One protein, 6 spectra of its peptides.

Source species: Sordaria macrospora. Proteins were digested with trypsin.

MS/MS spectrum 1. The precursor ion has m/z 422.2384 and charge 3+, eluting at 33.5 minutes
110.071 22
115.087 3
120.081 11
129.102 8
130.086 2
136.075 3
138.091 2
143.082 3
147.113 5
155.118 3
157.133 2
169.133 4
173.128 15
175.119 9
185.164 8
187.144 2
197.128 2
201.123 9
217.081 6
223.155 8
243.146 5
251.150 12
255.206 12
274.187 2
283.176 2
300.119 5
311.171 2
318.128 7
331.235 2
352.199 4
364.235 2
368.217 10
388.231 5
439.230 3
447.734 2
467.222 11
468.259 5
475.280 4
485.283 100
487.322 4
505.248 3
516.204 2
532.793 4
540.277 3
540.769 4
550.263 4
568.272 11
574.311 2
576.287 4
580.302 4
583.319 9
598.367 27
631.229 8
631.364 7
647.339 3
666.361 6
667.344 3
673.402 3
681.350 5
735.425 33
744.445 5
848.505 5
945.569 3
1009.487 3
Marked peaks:
175.119 y1
274.187 y2
388.231 y4
485.283 y5
243.146 y5++
598.367 y6
735.425 y7
368.217 y7++
848.505 y8
475.280 y9++
532.793 y10++
583.319 y11++
201.123 b2
667.344 b6
468.259 y5-NH3
574.311 y11-H2O++
173.128 a2
217.081 internal TD
223.155 internal IH-CO
251.150 internal IH
300.119 internal TDT-H2O
311.171 internal PGGV
318.128 internal TDT
352.199 internal TIH
364.235 internal IHI
467.222 internal DTIH
110.071 imm H
Possible sequences: {"VTDTIHIPGGVR": 0.99}

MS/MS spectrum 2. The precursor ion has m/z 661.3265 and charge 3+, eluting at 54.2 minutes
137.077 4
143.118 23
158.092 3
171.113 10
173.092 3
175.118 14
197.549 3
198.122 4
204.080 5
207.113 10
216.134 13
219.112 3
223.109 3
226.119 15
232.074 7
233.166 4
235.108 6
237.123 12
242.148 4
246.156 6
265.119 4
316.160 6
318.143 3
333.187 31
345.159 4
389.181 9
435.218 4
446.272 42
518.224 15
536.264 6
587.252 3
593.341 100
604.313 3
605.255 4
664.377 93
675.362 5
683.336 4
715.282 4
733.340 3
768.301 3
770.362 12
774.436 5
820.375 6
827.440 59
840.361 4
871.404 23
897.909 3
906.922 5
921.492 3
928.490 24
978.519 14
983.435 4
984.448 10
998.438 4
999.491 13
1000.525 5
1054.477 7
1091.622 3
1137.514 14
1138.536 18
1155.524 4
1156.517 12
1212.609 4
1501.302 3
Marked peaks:
175.118 y1
246.156 y2
333.187 y3
446.272 y4
593.341 y5
664.377 y6
827.440 y7
928.490 y8
216.134 b2
604.313 b5
733.340 b6
820.375 b7
983.435 b8
1054.477 b9
1155.524 b10
158.092 y1-NH3
316.160 y3-NH3
198.122 b2-H2O
1137.514 b10-H2O
173.092 internal AT
207.113 internal YA-CO
219.112 internal AF
226.119 internal PQ
235.108 internal YA
237.123 internal TY-CO
265.119 internal TY
389.181 internal PQY
518.224 internal PQYE
605.255 internal PQYES
Possible sequences: {"SKPQYESYATYAFLSAR": 0.99}
Likely interfering peptide: C(cam)AIGFVGGSDLVK, charge 2, m/z 661.84; its peaks: b2 232.074, b3 345.159, y7 675.362, y8 774.436, y10 978.519

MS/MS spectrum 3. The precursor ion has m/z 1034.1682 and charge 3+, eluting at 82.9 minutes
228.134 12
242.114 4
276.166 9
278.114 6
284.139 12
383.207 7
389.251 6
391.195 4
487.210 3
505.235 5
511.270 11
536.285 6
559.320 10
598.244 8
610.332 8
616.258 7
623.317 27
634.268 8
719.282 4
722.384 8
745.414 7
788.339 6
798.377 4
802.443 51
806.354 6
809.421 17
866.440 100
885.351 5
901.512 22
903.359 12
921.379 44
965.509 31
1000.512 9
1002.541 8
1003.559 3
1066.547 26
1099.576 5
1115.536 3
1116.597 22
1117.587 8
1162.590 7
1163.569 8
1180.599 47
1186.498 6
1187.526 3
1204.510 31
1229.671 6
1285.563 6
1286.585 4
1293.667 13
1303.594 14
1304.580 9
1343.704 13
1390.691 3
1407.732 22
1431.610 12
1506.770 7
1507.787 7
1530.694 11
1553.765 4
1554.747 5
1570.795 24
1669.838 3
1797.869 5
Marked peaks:
276.166 y2
389.251 y3
536.285 y4
623.317 y5
722.384 y6
809.421 y7
866.440 y8
965.509 y9
1066.547 y10
1180.599 y11
1293.667 y12
1407.732 y13
1570.795 y14
1669.838 y15
634.268 b7
806.354 b9
921.379 b10
1204.510 b12
1303.594 b13
1530.694 b15
559.320 y5-CH4SO
802.443 y8-CH4SO
901.512 y9-CH4SO
1116.597 y11-CH4SO
1162.590 y11-H2O
1163.569 y11-NH3
1390.691 y13-NH3
1553.765 y14-NH3
242.114 b3-H2O
487.210 b6-H2O
616.258 b7-H2O
788.339 b9-H2O
903.359 b10-H2O
1186.498 b12-H2O
1285.563 b13-H2O
228.134 internal VQ
278.114 internal YN
284.139 internal PW
383.207 internal PWV
391.195 internal QVY
511.270 internal PWVQ
610.332 internal PWVQV
Possible sequences: {"TTGSTGETADPWVQVYNLNTVGSVSM(ox)ITR": 0.99}

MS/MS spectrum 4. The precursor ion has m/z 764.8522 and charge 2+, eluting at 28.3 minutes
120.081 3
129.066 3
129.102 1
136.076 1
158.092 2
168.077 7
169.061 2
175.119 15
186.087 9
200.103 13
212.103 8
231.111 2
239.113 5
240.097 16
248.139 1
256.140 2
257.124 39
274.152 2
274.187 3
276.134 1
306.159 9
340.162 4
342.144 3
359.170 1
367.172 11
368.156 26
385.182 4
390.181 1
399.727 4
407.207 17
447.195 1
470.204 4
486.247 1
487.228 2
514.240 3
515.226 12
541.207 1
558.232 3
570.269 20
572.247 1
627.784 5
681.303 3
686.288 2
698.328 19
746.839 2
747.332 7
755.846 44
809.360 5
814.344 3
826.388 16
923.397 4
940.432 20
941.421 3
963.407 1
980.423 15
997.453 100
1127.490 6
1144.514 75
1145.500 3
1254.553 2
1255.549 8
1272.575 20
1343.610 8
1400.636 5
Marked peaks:
175.119 y1
306.159 y2
407.207 y3
570.269 y4
698.328 y5
826.388 y6
940.432 y7
997.453 y8
1144.514 y9
1272.575 y10
1343.610 y11
1400.636 y12
186.087 b2
257.124 b3
385.182 b4
390.181 y3-NH3
681.303 y5-NH3
809.360 y6-NH3
923.397 y7-NH3
980.423 y8-NH3
1127.490 y9-NH3
1255.549 y10-NH3
627.784 y10-H2O++
168.077 b2-H2O
169.061 b2-NH3
239.113 b3-H2O
240.097 b3-NH3
367.172 b4-H2O
368.156 b4-NH3
514.240 b5-H2O
515.226 b5-NH3
572.247 b6-NH3
686.288 b7-NH3
814.344 b8-NH3
941.421 b9-H2O
158.092 a2
755.846 precursor-H2O++
129.066 internal GA
200.103 internal AQ
248.139 internal QF-CO
276.134 internal QF
447.195 internal QFGN
120.081 imm F
136.076 imm Y
Possible sequences: {"QGAQFGNQQYTMR": 0.99}

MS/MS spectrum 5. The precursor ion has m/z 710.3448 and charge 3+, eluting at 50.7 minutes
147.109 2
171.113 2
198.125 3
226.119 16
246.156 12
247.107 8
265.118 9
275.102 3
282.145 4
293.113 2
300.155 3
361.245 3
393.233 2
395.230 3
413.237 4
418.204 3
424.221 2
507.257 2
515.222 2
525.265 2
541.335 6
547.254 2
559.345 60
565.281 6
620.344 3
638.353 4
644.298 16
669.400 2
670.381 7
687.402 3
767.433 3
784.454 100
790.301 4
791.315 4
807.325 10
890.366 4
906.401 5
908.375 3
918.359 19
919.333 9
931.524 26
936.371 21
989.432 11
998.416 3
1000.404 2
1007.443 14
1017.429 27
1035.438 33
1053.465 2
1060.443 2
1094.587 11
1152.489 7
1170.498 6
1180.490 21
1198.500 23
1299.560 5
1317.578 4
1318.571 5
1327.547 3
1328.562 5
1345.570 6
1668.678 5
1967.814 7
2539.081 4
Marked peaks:
361.245 y3
559.345 y5
687.402 y6
784.454 y7
931.524 y8
1094.587 y9
293.113 b2
936.371 b7
1035.438 b8
1198.500 b9
1345.570 b10
541.335 y5-H2O
670.381 y6-NH3
767.433 y7-NH3
275.102 b2-H2O
790.301 b6-H2O
918.359 b7-H2O
1017.429 b8-H2O
1180.490 b9-H2O
1327.547 b10-H2O
265.118 a2
908.375 a7
1007.443 a8
1170.498 a9
1317.578 a10
198.125 internal PQ-CO
226.119 internal PQ
282.145 internal PTT-H2O
300.155 internal PTT
413.237 internal PTTL
424.221 internal PQPT
507.257 internal VYFP
515.222 internal DRDQ
525.265 internal PQPTT
638.353 internal PQPTTL
1318.571 a10 iso1
1328.562 b10-H2O iso1
Possible sequences: {"EYEDRDQVYFPQPTTLK": 0.99}

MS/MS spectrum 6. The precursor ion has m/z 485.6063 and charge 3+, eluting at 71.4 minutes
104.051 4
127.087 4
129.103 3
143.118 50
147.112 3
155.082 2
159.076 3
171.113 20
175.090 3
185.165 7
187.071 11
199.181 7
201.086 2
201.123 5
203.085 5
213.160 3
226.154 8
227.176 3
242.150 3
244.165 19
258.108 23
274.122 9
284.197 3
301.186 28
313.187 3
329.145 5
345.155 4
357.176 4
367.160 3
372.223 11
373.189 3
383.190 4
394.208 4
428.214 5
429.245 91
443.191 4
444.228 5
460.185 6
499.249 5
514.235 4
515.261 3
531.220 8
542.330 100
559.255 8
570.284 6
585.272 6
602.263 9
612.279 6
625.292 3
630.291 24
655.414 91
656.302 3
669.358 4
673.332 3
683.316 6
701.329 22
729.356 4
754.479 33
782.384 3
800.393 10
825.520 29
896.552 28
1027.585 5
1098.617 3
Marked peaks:
147.112 y1
244.165 y2
301.186 y3
372.223 y4
429.245 y5
542.330 y6
655.414 y7
754.479 y8
825.520 y9
896.552 y10
1027.585 y11
171.113 b2
357.176 b4
428.214 b5
559.255 b6
630.291 b7
701.329 b8
800.393 b9
129.103 y1-H2O
226.154 y2-H2O
612.279 b7-H2O
683.316 b8-H2O
782.384 b9-H2O
143.118 a2
673.332 a8
127.087 internal GP-CO
155.082 internal GP
159.076 internal GE-CO
175.090 internal AM-CO
185.165 internal VI-CO
187.071 internal GE
199.181 internal IL-CO
201.086 internal EA
203.085 internal AM
213.160 internal VI
227.176 internal IL
242.150 internal AAV
258.108 internal GEA
274.122 internal AMA
284.197 internal AVI
345.155 internal AMAA
373.189 internal MAAV
104.051 imm M
Possible sequences: {"AVGEAMAAVILGAGPK": 0.99}

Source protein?
Rhamnogalacturonase A/B/Epimerase-like pectate lyase domain-containing protein (SMACR_09111, A0A8S8ZIC8).

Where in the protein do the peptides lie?
QGAQFGNQQYTMR (221-233), EYEDRDQVYFPQPTTLK (353-369), SKPQYESYATYAFLSAR (378-394), VTDTIHIPGGVR (434-445), AVGEAMAAVILGAGPK (446-461), TTGSTGETADPWVQVYNLNTVGSVSMITR (784-812).

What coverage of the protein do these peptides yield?
covered=104; length=836 residues; coverage=12%